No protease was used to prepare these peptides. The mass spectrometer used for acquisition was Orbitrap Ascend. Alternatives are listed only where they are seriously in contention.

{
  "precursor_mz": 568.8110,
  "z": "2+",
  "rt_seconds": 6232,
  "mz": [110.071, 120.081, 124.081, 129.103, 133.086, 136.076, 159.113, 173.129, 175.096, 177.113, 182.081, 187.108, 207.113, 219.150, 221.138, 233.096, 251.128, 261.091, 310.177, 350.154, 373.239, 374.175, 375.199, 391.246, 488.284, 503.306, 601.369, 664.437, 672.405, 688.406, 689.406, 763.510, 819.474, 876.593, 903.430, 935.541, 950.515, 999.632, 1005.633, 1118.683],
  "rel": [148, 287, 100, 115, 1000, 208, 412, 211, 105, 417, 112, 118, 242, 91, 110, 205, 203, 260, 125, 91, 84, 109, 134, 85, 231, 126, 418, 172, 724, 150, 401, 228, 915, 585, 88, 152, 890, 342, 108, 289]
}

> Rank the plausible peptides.
SVMFAILAER (prob. 99%)

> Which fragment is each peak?
375.199 -> y3, 488.284 -> y4, 601.369 -> y5, 672.405 -> y6, 819.474 -> y7, 950.515 -> y8, 187.108 -> b2, 159.113 -> a2, 350.154 -> internal MFA, 120.081 -> imm(F)
Another precursor seems to contribute: MELVKIIYK (2+), giving 261.091 -> b2, 310.177 -> y2, 374.175 -> b3, 664.437 -> y5, 763.510 -> y6, 876.593 -> y7, 1005.633 -> y8